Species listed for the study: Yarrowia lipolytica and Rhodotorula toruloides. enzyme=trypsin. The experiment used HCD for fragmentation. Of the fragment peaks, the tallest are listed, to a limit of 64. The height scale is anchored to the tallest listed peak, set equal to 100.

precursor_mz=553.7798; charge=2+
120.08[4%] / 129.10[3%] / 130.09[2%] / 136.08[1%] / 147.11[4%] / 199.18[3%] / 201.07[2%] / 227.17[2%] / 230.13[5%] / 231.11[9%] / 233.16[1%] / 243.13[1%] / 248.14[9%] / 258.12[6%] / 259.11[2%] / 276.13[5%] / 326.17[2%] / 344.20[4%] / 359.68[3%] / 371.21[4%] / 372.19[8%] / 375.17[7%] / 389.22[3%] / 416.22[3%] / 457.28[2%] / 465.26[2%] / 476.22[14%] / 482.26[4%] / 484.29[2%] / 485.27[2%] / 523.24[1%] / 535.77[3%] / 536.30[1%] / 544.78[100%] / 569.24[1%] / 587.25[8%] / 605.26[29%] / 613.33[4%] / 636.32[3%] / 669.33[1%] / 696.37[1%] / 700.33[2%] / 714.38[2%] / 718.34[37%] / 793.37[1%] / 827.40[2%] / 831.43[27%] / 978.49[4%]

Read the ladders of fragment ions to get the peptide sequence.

The neutral mass calculated from the precursor m/z 553.7798 and charge 2+ is 1105.545 Da.

Take water plus a proton (19.018) as the start and read the y series from the C-terminus:
y1 147.11: +128.09 = K
y2 375.17: +228.06 = C(+125.05)
y3 476.22: +101.05 = T
y4 605.26: +129.04 = E
y5 718.34: +113.08 = L/I
y6 831.43: +113.09 = L/I
y7 978.49: +147.06 = F
Step from the final y ion to the whole peptide (MH+): 128.06 = Q

The b series is read from the N-terminus and starts from a proton (1.007):
b2 276.13: +275.12 = a gap consistent with F + Q, or K + M(+15.99)
b3 389.22: +113.09 = L/I

Result: QFIIETC[Nethylmaleimide]K, 1105.548 Da (calculated). The steps do not tell L from I, so the letters chosen there are not shown by the ladders.

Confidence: 99%
Assigned peaks: 147.11 (y1), 375.17 (y2), 476.22 (y3), 605.26 (y4), 718.34 (y5), 359.68 (y5(2+)), 831.43 (y6), 416.22 (y6(2+)), 978.49 (y7), 276.13 (b2), 389.22 (b3), 129.10 (y1-H2O), 130.09 (y1-NH3), 587.25 (y4-H2O), 700.33 (y5-H2O), 258.12 (b2-H2O), 259.11 (b2-NH3), 371.21 (b3-H2O), 372.19 (b3-NH3), 484.29 (b4-H2O), 485.27 (b4-NH3), 613.33 (b5-H2O), 714.38 (b6-H2O), 248.14 (a2), 544.78 (precursor-H2O(2+)), 199.18 (internal II-CO), 227.17 (internal II), 243.13 (internal IE), 120.08 (imm. F)